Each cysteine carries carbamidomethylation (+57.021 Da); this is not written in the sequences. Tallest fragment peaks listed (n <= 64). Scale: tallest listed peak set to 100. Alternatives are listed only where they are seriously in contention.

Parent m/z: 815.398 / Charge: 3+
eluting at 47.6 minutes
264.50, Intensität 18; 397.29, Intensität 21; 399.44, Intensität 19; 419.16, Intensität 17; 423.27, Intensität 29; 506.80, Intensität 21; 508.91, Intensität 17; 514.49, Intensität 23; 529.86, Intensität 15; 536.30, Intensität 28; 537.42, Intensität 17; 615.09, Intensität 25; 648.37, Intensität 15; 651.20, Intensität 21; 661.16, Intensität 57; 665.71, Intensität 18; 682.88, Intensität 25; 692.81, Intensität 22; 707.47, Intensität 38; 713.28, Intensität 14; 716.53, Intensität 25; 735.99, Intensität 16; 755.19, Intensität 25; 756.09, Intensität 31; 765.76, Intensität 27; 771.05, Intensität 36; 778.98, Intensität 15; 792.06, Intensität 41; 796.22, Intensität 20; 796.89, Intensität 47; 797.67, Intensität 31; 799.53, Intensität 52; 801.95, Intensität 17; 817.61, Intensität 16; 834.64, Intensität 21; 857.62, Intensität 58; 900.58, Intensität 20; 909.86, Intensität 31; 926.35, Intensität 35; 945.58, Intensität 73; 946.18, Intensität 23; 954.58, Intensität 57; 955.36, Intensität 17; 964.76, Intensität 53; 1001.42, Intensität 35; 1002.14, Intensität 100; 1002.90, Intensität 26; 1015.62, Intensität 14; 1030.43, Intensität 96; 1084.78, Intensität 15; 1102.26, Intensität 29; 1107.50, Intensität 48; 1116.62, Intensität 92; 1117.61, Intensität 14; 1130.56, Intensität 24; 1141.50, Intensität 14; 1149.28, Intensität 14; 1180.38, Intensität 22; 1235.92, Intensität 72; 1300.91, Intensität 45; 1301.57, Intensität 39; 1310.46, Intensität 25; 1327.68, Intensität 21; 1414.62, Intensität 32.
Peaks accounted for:
423.27: y3
536.30: y4
651.20: b12++
765.76: b14++
900.58: y15-H2O++
909.86: y15++
946.18: b17-H2O++
1030.43: y8
1116.62: y19++
1301.57: b12
1414.62: b13
Peptide: VIDGLEPITAEYLDYDTLM(+15.99)EK
Estimated confidence: 90%
Other possibilities: none
Modifications: oxidation on M19 | Molecular formula: C109H170N22O39S | Share of listed intensity explained: 22% | Bond coverage: 7 of 20

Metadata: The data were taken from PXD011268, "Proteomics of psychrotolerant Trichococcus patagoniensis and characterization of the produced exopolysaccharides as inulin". The sample was obtained from Trichococcus patagoniensis. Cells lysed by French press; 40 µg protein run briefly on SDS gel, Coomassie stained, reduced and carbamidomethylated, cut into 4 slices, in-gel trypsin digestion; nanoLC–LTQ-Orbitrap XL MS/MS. Protease for the digest: trypsin. For these spectra the fragmentation method was CID. Expect fragment mass errors of up to 0.5 m/z.